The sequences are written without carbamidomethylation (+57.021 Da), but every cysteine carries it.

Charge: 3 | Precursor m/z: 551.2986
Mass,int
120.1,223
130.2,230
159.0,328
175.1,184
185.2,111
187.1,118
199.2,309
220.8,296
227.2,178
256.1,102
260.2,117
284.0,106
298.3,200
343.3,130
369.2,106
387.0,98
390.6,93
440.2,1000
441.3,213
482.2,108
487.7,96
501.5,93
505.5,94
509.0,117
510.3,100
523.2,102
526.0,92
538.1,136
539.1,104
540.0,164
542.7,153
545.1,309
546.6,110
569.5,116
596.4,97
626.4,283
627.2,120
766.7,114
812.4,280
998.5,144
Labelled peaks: 175.1 (y1 +R); 343.3 (y3 +PA); 440.2 (y4 +P); 220.8 (y4(2+)); 569.5 (y5 +E); 626.4 (y6 +G); 812.4 (y8 +GE); 998.5 (y9 +W); 227.2 (b2 +LI); 298.3 (b3 +A); 199.2 (a2); 545.1 (prec-18(3+)); 159.0 (imm W); 441.3 (y4 13C); 627.2 (y6 13C)
Proposed peptide: LIAIAATWGEGEPPAR
Match probability: 99%
Error: +0.6 ppm; Bond coverage: 9 of 15; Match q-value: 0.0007; Measured neutral mass: 1650.874 Da; Stretches of unproven order: I4-T7, G9-E10, P14-A15

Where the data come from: The origin of the sample is Methylorubrum extorquens PA1. The proteins had been digested by trypsin. MS/MS on Orbitrap Fusion, fragmentation by HCD. Low-resolution MS/MS; allow 0.5 m/z on fragment masses.